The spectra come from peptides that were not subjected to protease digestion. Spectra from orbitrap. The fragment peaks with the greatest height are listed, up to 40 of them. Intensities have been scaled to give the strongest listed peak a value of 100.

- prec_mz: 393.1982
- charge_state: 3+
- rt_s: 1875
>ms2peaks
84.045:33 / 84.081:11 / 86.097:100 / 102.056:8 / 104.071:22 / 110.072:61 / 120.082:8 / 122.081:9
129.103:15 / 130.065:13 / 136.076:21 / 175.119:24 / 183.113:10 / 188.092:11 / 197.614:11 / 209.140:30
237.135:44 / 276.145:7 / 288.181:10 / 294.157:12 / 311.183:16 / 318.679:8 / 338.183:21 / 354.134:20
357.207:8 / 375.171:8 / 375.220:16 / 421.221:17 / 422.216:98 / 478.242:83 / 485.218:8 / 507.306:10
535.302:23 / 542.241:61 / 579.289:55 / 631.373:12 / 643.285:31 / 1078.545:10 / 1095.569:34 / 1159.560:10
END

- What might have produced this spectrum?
  HVGQLTGM[+15.9949]YR (prob. 99%)

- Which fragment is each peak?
  84.045 -> Imm-Q-NH3 | 86.097 -> Imm-L/I | 110.072 -> Imm-H | 136.076 -> Imm-Y | 175.119 -> y1 | 209.140 -> a2 | 237.135 -> b2 | 276.145 -> b3-H2O | 294.157 -> b3 | 318.679 -> b6²⁺ | 338.183 -> y2 | 421.221 -> y3-CH4SO | 422.216 -> b4 | 478.242 -> y4-CH4SO | 485.218 -> y3 | 507.306 -> a5 | 535.302 -> b5 | 542.241 -> y4 | 579.289 -> y5-CH4SO | 643.285 -> y5

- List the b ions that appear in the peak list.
  b2, b3, b4, b5 and b6.

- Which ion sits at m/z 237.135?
  At m/z 237.135 the ion is b2, which denotes the first 2 residues (HV), charge 1+.

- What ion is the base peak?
  mz=86.097; ion=Imm-L/I; description=the immonium ion of leucine or isoleucine

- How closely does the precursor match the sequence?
  Error in ppm: +1.5 (calculated m/z 393.1976).